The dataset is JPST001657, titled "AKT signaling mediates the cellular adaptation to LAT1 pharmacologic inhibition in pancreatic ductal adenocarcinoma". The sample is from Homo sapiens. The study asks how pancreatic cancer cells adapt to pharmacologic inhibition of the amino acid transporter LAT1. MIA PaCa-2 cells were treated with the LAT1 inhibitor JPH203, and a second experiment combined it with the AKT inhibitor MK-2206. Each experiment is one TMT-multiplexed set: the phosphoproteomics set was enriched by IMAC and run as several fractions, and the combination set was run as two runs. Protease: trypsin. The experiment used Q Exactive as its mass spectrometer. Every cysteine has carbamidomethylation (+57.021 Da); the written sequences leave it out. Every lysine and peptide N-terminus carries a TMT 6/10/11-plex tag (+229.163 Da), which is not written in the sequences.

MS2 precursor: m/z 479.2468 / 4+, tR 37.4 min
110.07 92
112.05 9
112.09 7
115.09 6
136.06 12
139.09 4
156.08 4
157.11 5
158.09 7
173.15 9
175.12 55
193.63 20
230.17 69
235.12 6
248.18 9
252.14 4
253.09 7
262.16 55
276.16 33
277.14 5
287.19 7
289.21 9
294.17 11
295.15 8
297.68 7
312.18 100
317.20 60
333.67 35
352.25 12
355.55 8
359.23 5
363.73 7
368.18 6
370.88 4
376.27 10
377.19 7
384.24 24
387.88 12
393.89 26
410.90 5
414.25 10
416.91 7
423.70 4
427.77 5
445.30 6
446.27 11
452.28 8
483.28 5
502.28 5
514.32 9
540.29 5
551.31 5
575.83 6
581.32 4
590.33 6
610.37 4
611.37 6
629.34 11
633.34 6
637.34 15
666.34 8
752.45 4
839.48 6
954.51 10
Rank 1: SPHDSKS[+79.9663]PLDHR
Confidence: likely, 80%
Not ruled out: SPHDS[+79.9663]KSPLDHR (long shot, 15%)
Source protein: Chromodomain-helicase-DNA-binding protein 2 (CHD2, O14647) | Protein positions: 1795-1806 | Protein's organism: Homo sapiens
Annotation for the first candidate: 110.07 -> imm H; 112.09 -> imm R-17; 157.11 -> y1-18; 158.09 -> y1-17; 175.12 -> y1; 230.17 -> cleaved tag; 235.12 -> int PH; 253.09 -> int HD; 276.16 -> b3^2; 289.21 -> a1; 294.17 -> y2-18; 295.15 -> y2-17; 312.18 -> y2; 317.20 -> b1; 333.67 -> b4^2; 368.18 -> b5-18^2; 370.88 -> b6^3; 377.19 -> b5^2; 414.25 -> b2; 445.30 -> int SK; 540.29 -> y4; 551.31 -> b3; 575.83 -> y8-98^2; 590.33 -> b7-98^2; 633.34 -> y9-98^2; 637.34 -> y5; 666.34 -> b4